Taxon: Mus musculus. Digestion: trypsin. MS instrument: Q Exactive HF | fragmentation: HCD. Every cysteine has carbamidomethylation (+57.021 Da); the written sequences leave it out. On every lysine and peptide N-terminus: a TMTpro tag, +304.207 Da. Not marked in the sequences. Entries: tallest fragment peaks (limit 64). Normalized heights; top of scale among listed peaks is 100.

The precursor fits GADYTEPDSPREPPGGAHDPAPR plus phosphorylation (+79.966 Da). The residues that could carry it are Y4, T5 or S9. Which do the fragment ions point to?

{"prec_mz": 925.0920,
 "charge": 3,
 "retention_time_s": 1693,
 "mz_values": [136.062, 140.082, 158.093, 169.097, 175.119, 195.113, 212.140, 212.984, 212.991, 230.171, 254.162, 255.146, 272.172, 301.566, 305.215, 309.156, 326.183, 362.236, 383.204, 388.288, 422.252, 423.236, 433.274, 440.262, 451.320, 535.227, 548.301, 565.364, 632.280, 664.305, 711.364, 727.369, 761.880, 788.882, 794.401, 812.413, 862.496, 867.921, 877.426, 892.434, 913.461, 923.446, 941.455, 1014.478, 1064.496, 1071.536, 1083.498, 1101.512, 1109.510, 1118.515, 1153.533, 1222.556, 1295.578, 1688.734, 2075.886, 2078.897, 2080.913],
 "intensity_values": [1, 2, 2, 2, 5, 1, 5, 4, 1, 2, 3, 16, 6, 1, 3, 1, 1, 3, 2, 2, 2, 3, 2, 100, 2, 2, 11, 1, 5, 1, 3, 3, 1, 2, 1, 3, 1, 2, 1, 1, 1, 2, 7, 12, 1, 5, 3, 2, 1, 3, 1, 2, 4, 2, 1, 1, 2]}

b5 at 812.413 and b8 at 1153.533 will fit S9 but will not fit T5. The observation of b4 at 711.364, b5 at 812.413 and b8 at 1153.533 is consistent with S9 and inconsistent with Y4. Site: S9. Peptide: GADYTEPDS(ph)PREPPGGAHDPAPR.

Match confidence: 99%
Matched peaks:
175.119 → y1
272.172 → y2
440.262 → y4
877.426 → y9
1071.536 → y11
727.369 → y14^2+
362.236 → b1
433.274 → b2
548.301 → b3
711.364 → b4
812.413 → b5
941.455 → b6
1153.533 → b8
158.093 → y1-NH3
254.162 → y2-H2O
255.146 → y2-NH3
326.183 → y3-NH3
422.252 → y4-H2O
423.236 → y4-NH3
761.880 → y15-H3PO4^2+
867.921 → y17-H3PO4^2+
1064.496 → y20-H3PO4^2+
794.401 → b5-H2O
923.446 → b6-H2O
1222.556 → b9-H3PO4
1118.515 → b19-H3PO4^2+
913.461 → a6
892.434 → parent-H3PO4^3+
169.097 → int. PA
195.113 → int. PP
309.156 → int. PPGG
383.204 → int. PRE
535.227 → int. PGGAHD
305.215 → whole tag